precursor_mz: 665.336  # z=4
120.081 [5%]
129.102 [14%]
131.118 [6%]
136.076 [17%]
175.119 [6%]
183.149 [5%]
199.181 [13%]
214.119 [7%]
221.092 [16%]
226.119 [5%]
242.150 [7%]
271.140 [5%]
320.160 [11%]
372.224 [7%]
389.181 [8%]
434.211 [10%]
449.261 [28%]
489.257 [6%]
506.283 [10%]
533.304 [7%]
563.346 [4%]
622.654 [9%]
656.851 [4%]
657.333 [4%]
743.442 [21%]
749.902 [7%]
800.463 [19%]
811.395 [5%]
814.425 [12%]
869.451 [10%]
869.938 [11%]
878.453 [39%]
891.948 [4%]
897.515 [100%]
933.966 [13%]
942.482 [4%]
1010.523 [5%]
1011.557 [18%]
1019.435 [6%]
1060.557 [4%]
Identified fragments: 175.119 y1, 563.346 y9 2+, 749.902 y12 2+, 814.425 y13 2+, 869.451 y14-H2O 2+, 869.938 y14-NH3 2+, 878.453 y14 2+, 933.966 y15-NH3 2+, 942.482 y15 2+
Possible peptides: {"EM[+15.9949]EQKLQQEEEDRQLALQLQR": 0.90}
Mods: oxidation on M2
Calculated monoisotopic mass: 2657.3079 Da
Intensity explained: 22%
Backbone bonds with an ion: 6 of 20
Observed mass: 2657.315 Da
Residues the ladder does not order: E1-L6, E10-D12, R13-Q20
Probably mixed in: YGVNPGPIVGTTR (2+), giving 221.092 b2, 320.160 b3, 533.304 y5, 743.442 y7, 800.463 y8, 897.515 y9, 1011.557 y10

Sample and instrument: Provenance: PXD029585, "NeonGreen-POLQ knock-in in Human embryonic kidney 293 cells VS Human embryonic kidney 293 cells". Source organism: Homo sapiens. Recorded for this sample: strain: HEK-293T; material: nuclear extract; extract: mNeonGreen-Trap immunoprecipitation. Proteolysis: trypsin. Measured on Orbitrap Exploris 480 (HCD).